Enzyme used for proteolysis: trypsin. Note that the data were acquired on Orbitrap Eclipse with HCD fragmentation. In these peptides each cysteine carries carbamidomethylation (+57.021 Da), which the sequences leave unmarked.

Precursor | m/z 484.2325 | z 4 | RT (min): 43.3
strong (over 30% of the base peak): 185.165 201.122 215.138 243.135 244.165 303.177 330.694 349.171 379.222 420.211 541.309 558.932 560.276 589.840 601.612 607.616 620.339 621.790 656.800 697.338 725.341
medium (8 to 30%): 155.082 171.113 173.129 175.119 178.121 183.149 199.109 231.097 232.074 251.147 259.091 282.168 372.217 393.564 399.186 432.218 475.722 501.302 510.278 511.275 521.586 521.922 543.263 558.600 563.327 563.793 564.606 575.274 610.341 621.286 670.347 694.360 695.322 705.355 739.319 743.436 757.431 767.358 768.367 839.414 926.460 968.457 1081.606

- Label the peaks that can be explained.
  175.119 -> y1+ | 215.138 -> a2+ | 243.135 -> b2+ | 303.177 -> y2+ | 349.171 -> y5++ | 420.211 -> y7++ | 432.218 -> y3+ | 475.722 -> y8-H2O++ | 521.586 -> y13+++ | 521.922 -> y13+++ isotope | 560.276 -> y4+ | 564.606 -> y14+++ | 607.616 -> y15+++ | 621.286 -> y10++ | 621.790 -> y10++ isotope | 656.800 -> y11++ | 697.338 -> y5+ | 725.341 -> y12++ | 768.367 -> y6+ | 839.414 -> y7+ | 968.457 -> y8+

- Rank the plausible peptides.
  IEELHACIEAAHQEQR
Estimated confidence: firm

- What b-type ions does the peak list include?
  b2.

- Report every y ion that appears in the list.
  y1, y2, y3, y4, y5, y6, y7, y8, y10, y11, y12, y13, y14 and y15.

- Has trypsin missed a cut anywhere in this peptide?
  Missed sites: 0.